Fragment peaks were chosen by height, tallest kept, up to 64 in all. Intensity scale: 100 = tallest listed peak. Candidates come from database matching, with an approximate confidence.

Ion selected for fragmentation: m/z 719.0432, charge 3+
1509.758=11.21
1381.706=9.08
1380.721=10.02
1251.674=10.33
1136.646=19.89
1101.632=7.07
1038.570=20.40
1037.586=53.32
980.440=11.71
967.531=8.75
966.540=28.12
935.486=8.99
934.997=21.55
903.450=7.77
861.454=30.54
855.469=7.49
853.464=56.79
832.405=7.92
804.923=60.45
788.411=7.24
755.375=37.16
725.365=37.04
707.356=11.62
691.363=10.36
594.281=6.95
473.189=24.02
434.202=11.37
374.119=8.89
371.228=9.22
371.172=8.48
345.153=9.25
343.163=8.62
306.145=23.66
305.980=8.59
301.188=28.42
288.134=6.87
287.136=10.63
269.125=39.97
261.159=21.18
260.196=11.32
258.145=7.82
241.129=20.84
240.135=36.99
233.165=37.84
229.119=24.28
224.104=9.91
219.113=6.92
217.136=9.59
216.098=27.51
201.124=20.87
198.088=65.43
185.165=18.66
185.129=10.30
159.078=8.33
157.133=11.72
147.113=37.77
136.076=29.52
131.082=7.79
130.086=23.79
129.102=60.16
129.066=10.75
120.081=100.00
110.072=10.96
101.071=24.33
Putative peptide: GASAFIVEEDVAIKGC(cam)TFIK (possible, 50%) / GASAFLVEEDVAIKGC(cam)TFIK (possible, 50%)
These differ only by I and L, which have the same mass.
Ion assignments, assuming the first: 120.08: immonium F, 198.09: b3-H2O, 804.92: y14(2+), 129.10: y1-H2O, 853.46: y7, 1037.59: y9, 269.13: b4-H2O, 233.17: internal FI-CO, 147.11: y1, 755.38: y13(2+), 725.37: y6, 861.45: y15(2+), 966.54: y8, 216.10: b3, 101.07: a2, 229.12: internal VE, 473.19: internal VEED, 130.09: y1-NH3, 306.15: internal SAF, 935.00: y16(2+), 261.16: internal FI, 201.12: internal VE-CO, 1136.65: y10, 157.13: internal AI-CO, 707.36: y6-H2O, 434.20: b5, 260.20: y2, 1509.76: y13, 129.07: b2, 287.14: b4, 1251.67: y11, 185.13: internal AI, 1380.72: y12, 374.12: internal EED, 159.08: internal AS, 131.08: internal AS-CO, 219.11: internal AF, 288.13: internal SAF-H2O

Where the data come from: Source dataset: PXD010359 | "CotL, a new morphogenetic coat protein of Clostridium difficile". This sample is of Clostridioides difficile 630 origin. Conditions of this sample: strain: 630; material: spores; extract: total spore proteins, urea 8 M. Cleavage enzyme: trypsin. Acquisition details: instrument Q Exactive HF, fragmentation HCD.